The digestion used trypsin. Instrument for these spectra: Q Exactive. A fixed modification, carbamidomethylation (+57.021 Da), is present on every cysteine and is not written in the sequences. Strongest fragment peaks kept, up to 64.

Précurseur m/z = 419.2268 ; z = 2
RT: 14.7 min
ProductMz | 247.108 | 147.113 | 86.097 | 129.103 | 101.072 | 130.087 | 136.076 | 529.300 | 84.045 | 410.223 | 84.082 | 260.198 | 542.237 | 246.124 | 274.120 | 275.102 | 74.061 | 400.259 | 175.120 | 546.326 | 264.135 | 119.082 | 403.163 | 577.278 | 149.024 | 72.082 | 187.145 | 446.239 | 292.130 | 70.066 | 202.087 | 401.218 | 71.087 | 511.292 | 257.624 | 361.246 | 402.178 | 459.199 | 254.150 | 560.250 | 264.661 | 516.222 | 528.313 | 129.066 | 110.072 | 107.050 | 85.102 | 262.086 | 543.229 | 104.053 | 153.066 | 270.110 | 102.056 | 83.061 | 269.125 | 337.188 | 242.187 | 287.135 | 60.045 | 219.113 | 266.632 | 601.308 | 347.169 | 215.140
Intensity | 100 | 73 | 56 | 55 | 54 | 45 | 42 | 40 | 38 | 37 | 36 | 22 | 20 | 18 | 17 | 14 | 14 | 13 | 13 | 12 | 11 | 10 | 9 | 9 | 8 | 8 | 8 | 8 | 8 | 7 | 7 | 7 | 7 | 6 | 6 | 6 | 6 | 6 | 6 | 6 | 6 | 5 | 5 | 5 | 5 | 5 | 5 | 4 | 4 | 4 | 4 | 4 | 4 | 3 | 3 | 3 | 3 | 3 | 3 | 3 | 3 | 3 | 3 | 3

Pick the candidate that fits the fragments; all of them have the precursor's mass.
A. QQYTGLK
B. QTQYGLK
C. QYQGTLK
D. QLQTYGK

Answer: C

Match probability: 0.99
Marked peaks:
147.113,y1
260.198,y2
361.246,y3
546.326,y5
292.130,b2
129.103,y1-18
130.087,y1-17
242.187,y2-18
400.259,y4-18
528.313,y5-18
529.300,y5-17
264.661,y5-18^2
274.120,b2-18
275.102,b2-17
402.178,b3-18
403.163,b3-17
459.199,b4-18
560.250,b5-18
101.072,a1
264.135,a2
410.223,prec-18^2
187.145,internal TL-28
215.140,internal TL
269.125,internal QGT-18
287.135,internal QGT
74.061,imm(T)
84.045,imm(Q-17)
84.082,imm(K-17)
86.097,imm(L/I)
136.076,imm(Y)